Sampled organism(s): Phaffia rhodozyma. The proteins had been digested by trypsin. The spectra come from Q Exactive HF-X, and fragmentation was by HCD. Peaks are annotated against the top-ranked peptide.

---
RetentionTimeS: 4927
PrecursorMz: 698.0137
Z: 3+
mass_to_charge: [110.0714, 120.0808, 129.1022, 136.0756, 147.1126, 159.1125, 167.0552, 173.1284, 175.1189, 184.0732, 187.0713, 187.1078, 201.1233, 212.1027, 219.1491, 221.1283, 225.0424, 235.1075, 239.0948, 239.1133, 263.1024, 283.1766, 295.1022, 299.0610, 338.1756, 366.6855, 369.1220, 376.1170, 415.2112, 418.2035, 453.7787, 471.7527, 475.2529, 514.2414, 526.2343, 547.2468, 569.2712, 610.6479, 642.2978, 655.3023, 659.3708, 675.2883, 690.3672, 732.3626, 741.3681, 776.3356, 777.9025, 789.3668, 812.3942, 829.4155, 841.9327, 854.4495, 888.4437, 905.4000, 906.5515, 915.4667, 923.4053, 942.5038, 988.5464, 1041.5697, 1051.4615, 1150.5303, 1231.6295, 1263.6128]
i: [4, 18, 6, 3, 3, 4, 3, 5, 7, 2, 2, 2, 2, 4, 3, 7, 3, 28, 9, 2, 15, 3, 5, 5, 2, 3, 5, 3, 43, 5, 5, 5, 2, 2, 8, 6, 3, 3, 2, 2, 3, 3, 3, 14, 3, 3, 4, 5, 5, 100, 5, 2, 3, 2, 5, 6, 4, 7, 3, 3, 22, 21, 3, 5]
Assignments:
175.1189 y1 +R
418.2035 y3 +NE
547.2468 y4 +E
338.1756 y5++ +K
732.3626 y6 +G
366.6855 y6++
829.4155 y7 +P
415.2112 y7++
942.5038 y8 +L
471.7527 y8++
1041.5697 y9 +V
777.9025 y13++
841.9327 y15++ +GA
915.4667 y16++ +F
610.6479 y16+++
263.1024 b2 +DF
675.2883 b6
776.3356 b7 +T
923.4053 b8 +F
1051.4615 b9 +Q
526.2343 b9++
1150.5303 b10 +V
1263.6128 b11 +L
812.3942 y7-NH3
905.4000 b8-H2O
235.1075 a2
239.1133 int(HT)
283.1766 int(PGK)
514.2414 int(HTFQ)
655.3023 int(PGKENE)
110.0714 imm H
120.0808 imm F
Possible sequences:
- DFFGAHTFQVLPGKENER (prob. 0.99)
Modifications: none
Chemical formula: C95H138N26O28
Calculated monoisotopic mass: 2091.0174 Da
Error: +0.9 ppm
Share of listed intensity explained: 75%
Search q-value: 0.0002
Source protein: 6-phosphogluconate dehydrogenase, decarboxylating (A0A0F7SL06)
Location: 450-467
Neutral mass: 2091.019 Da